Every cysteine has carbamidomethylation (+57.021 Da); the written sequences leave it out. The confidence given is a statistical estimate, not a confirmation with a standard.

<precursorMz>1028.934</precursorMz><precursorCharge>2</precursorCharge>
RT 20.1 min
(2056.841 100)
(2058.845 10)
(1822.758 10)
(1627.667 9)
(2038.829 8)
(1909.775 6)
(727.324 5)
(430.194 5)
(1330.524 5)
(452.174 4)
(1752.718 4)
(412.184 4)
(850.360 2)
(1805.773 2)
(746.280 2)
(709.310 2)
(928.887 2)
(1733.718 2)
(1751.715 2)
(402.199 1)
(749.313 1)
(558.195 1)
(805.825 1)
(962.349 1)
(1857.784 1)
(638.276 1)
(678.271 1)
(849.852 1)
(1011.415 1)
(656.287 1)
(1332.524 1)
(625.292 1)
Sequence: AEGTAPEAPAAESESTTEASE, carrying a sodium ion in place of a proton (+21.982 Da) at an undetermined site
ID confidence: low
Other possibilities: none
Peaks accounted for: 558.20 is y5 | 746.28 is y7 | 962.35 is y9 | 1330.52 is y13 | 1627.67 is y16 | 430.19 is b5 | 656.29 is b7 | 727.32 is b8 | 1751.72 is b18 | 1822.76 is b19 | 1909.78 is b20 | 412.18 is b5-H2O | 638.28 is b7-H2O | 709.31 is b8-H2O | 1733.72 is b18-H2O | 402.20 is a5 | 2056.84 is p

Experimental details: Organism(s): Flavobacterium johnsoniae. Membranes pelleted by ultracentrifugation, inner membrane solubilized with N-lauroylsarcosine; FASP trypsin digestion; nanoElute2 60 min gradient, C18 25 cm column; timsTOF Pro PASEF; PEAKS label-free quantification. Digestion enzyme: trypsin. Mass spectrometer used: timsTOF Pro.